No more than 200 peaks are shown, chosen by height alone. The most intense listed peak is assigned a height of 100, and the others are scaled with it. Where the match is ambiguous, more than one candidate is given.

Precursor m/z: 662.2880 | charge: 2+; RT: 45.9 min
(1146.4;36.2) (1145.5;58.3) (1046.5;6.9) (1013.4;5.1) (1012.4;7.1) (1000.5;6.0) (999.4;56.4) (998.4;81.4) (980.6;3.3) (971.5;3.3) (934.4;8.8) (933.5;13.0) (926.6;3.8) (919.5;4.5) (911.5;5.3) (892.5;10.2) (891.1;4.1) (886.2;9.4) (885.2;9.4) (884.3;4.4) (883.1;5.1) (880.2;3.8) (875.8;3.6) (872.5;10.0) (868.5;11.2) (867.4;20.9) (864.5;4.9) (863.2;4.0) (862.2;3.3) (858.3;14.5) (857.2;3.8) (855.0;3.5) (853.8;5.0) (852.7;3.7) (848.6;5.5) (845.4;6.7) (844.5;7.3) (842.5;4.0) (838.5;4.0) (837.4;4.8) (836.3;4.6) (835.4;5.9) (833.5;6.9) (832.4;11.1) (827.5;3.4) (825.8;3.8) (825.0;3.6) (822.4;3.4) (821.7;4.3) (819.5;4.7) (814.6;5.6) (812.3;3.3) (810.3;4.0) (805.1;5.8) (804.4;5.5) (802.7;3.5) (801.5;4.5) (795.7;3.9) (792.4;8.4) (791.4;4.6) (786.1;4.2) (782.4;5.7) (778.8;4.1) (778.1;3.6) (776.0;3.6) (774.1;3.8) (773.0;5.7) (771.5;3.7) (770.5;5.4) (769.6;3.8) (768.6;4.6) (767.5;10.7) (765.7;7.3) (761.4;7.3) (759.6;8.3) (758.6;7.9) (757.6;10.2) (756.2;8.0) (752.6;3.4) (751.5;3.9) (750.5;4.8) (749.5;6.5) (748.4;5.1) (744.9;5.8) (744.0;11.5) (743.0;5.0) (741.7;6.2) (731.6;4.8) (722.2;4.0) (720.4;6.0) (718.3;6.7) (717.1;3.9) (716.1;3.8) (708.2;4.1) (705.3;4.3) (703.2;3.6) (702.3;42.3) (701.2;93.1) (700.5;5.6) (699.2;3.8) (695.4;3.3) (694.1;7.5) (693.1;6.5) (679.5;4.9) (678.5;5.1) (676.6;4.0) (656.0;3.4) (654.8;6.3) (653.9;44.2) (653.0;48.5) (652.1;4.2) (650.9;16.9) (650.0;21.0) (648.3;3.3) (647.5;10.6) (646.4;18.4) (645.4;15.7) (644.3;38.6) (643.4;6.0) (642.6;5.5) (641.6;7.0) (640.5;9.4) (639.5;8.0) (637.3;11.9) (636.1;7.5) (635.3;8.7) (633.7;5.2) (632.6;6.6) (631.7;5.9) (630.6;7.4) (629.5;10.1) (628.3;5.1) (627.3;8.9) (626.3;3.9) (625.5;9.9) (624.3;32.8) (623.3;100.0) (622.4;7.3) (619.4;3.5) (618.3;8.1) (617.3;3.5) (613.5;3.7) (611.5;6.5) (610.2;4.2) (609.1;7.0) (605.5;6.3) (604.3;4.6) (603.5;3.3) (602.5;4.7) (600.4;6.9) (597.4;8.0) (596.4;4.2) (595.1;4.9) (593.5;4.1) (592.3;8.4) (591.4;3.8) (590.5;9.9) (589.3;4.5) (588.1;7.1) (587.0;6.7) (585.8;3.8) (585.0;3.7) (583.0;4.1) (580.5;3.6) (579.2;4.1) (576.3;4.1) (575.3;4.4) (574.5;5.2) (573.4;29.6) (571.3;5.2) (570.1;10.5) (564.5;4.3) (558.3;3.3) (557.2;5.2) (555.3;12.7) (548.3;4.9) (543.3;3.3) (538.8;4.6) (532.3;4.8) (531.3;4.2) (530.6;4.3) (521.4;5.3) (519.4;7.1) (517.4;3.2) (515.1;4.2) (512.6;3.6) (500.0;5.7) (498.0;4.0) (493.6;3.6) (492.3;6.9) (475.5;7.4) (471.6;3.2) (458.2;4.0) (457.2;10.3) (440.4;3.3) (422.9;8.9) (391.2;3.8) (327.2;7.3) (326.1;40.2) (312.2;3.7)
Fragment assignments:
- y2 +FC(+57.02), 326.1
- y3 +M, 457.2
- y4 +F, 604.3
- y5 +P, 701.2
- y6 +M, 832.4
- y7 +T, 933.5
- b3 +RFS, 391.2
- b4 +T, 492.3
- b5 +M, 623.3
- b7 +PF, 867.4
- b8 +M, 998.4
- b9 +F, 1145.5
- b9^2, 573.4
- prec-18^2, 653.0
- y3 isotope, 458.2
- b5 isotope, 624.3
- y5 isotope, 702.3
- y6 isotope, 833.5
- b7 isotope, 868.5
- y7 isotope, 934.4
- b8 isotope, 999.4
- b9 isotope, 1146.4
First choice: RFSTMPFMFC(+57.02)
Certainty: confident
Mods: carbamidomethylation on C10; Mass error: +0.3 ppm; Share of listed intensity explained: 39%; Bond coverage: 7 of 9; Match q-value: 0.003; From protein: Collagen alpha-5(IV) chain (COL4A5, P29400); Precursor neutral mass: 1322.561 Da

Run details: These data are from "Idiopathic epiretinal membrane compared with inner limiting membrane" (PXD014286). The sample comes from Homo sapiens. The sample: material: epiretinal membrane; clinical group: idiopathic epiretinal membrane. The proteins underwent trypsin digestion. The instrument in this experiment was Orbitrap Fusion; ions were fragmented by CID. Fragment tolerance: 0.5 m/z.